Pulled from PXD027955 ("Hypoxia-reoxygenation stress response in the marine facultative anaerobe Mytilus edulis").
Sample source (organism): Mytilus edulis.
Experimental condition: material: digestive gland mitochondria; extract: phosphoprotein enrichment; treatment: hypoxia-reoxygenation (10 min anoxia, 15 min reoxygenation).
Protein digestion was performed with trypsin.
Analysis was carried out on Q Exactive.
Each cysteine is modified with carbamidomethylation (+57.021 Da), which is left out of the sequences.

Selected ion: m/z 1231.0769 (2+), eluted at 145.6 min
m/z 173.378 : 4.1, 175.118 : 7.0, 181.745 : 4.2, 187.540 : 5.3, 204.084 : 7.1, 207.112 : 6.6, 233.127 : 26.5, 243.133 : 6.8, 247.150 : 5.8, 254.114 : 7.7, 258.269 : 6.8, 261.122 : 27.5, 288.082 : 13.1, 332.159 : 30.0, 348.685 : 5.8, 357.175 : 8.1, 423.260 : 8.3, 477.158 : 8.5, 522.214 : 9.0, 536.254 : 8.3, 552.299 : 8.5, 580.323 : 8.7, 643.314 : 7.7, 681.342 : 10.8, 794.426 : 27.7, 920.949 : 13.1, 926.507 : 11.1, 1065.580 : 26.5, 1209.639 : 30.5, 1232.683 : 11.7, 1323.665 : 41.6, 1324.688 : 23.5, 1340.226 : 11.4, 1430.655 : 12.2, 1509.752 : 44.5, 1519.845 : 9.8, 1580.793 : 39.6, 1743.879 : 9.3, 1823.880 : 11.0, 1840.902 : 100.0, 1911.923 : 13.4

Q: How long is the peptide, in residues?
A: The peptide has 22 residues.

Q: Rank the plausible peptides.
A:
* YDDGVAPYAWNGSSAILEEYLK [firm, 99%]

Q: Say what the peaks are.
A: int(PY-CO) (233.127), int(LE) (243.133), int(PY) (261.122), int(DDG) (288.082), int(APY) (332.159), y3 (423.260), y4 (552.299), y5 (681.342), y6 (794.426), y16^2+ (920.949), y9 (1065.580), y11 (1209.639), y12 (1323.665), y13 (1509.752), y14 (1580.793), y15 (1743.879), y16-NH3 (1823.880), y16 (1840.902), y17 (1911.923)

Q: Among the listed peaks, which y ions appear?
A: y3, y4, y5, y6, y9, y11, y12, y13, y14, y15, y16 and y17.

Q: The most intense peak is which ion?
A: m/z 1840.902 = y16; the last 16 residues (PYAWNGSSAILEEYLK), charge 1+.

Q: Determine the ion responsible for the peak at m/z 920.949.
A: Ion: y16^2+. m/z: 920.949. Corresponds to the last 16 residues (PYAWNGSSAILEEYLK), charge 2+.

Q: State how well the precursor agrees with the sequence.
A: From the calculated m/z, 1231.0815, an error of -3.8 ppm follows.